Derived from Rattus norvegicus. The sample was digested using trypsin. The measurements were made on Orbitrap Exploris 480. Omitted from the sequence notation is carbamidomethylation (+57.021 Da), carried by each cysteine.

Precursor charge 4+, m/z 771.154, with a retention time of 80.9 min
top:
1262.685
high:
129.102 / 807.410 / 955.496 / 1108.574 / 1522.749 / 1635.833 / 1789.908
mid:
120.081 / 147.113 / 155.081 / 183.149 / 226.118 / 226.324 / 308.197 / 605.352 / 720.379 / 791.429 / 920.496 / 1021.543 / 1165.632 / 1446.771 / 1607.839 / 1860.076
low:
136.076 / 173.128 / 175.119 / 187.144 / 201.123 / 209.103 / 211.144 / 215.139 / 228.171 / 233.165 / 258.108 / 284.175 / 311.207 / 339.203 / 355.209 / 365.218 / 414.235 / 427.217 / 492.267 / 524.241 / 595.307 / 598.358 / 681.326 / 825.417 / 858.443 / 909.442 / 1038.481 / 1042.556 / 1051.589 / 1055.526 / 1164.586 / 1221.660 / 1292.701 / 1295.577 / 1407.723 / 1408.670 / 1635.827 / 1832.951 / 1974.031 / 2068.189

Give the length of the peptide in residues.
It has 30 residues.

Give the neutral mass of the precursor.
Using (m/z − 1.00728) × 4, the mass is 3080.587 Da.

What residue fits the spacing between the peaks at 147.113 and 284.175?
The two peaks differ by 137.062; this matches histidine (H), residue mass 137.059.

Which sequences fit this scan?
KVADALTNAASHLDDLPGALSTLSDLHAHK (prob. 0.99)

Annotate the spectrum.
129.102 -> y1-H2O; 147.113 -> y1; 155.081 -> int(PG); 173.128 -> int(LS-CO); 187.144 -> int(LT-CO); 201.123 -> int(LS); 209.103 -> int(HA); 211.144 -> b2-NH3; 215.139 -> int(LT); 226.118 -> int(PGA); 228.171 -> b2; 258.108 -> int(ADA); 284.175 -> y2; 339.203 -> int(LPGA); 355.209 -> y3; 414.235 -> b4; 492.267 -> y4; 598.358 -> b6; 605.352 -> y5; 720.379 -> y6; 807.410 -> y7; 920.496 -> y8; 1021.543 -> y9; 1042.556 -> b11; 1055.526 -> y20-NH3^2; 1108.574 -> y10; 1221.660 -> y11; 1292.701 -> b13; 1407.723 -> b14; 1446.771 -> y14; 1522.749 -> b15; 1607.839 -> a16; 1635.833 -> b16; 1789.908 -> b18; 1974.031 -> b20
Likely co-fragmented peptide: FIPLSEPAPVPPIPNEQQLAR [z=3] - 175.119 -> y1; 858.443 -> y7; 955.496 -> y8; 1051.589 -> b10; 1165.632 -> y10; 1262.685 -> y11